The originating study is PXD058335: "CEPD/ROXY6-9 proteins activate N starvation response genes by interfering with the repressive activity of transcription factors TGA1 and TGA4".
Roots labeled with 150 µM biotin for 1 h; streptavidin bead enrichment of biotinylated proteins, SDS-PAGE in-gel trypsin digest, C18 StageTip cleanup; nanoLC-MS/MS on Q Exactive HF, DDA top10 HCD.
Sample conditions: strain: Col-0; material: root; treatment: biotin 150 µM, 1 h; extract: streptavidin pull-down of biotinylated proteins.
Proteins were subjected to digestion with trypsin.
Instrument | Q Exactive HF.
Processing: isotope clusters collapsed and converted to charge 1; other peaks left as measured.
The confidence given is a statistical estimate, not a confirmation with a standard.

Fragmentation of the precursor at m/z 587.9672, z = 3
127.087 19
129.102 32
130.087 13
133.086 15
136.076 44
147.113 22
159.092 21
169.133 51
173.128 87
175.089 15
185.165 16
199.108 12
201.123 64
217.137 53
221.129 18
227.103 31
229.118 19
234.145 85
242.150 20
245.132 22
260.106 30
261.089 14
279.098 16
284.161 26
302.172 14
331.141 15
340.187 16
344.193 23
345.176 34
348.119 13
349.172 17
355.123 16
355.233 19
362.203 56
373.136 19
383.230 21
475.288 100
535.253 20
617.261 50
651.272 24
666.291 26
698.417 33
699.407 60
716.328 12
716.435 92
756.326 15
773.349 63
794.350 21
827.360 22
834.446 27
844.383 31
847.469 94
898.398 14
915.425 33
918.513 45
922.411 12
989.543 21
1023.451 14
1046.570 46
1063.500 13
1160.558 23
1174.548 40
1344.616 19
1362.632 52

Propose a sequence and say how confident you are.
LMEENVGAAMQLLQSK
Conf.: firm, 99%

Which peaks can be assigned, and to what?
  129.102 y1-H2O
  130.087 y1-NH3
  147.113 y1
  217.137 a2
  234.145 y2
  242.150 int QL
  245.132 b2
  260.106 int MQ
  261.089 int ME
  331.141 int AMQ
  344.193 y3-H2O
  345.176 y3-NH3
  355.123 int EEN-H2O
  355.233 int QLL
  362.203 y3
  373.136 int EEN
  475.288 y4
  617.261 b5
  698.417 y6-H2O
  699.407 y6-NH3
  716.328 b6
  716.435 y6
  756.326 b7-NH3
  773.349 b7
  827.360 b8-NH3
  844.383 b8
  847.469 y7
  898.398 b9-NH3
  915.425 b9
  918.513 y8
  989.543 y9
  1046.570 y10

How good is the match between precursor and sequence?
theoretical_mz=587.9673; error=-0.2 ppm.

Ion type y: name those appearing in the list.
y1, y2, y3, y4, y6, y7, y8, y9 and y10.

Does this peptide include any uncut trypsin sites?
No site was missed.